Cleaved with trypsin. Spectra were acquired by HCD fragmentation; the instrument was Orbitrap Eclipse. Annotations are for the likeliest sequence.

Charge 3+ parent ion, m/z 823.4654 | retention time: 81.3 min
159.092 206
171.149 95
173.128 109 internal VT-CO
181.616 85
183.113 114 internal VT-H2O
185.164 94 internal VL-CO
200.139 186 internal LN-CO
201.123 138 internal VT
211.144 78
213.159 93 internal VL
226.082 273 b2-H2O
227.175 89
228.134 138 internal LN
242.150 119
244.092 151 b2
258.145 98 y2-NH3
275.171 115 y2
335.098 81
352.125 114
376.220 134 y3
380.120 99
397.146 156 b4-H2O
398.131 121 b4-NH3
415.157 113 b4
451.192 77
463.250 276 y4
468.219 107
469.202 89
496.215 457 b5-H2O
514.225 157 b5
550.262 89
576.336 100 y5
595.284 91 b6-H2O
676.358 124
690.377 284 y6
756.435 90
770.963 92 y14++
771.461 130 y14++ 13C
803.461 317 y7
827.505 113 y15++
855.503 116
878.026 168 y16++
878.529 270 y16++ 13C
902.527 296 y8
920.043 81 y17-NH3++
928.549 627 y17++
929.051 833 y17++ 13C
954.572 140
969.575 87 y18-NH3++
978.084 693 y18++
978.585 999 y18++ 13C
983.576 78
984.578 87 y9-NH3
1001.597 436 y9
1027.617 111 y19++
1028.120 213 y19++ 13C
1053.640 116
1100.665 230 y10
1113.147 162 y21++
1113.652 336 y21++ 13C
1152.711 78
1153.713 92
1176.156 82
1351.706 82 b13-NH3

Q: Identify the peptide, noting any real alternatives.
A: ENGNVVTTLARNVVVVLNISTQK
Match confidence: 0.99
Not ruled out: -

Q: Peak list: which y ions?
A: y2, y3, y4, y5, y6, y7, y8, y9, y10, y14, y15, y16, y17, y18, y19 and y21.

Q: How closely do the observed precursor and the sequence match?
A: A theoretical m/z of 823.4659 puts the error at -0.6 ppm.

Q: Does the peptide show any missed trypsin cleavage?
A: 1, located after R11.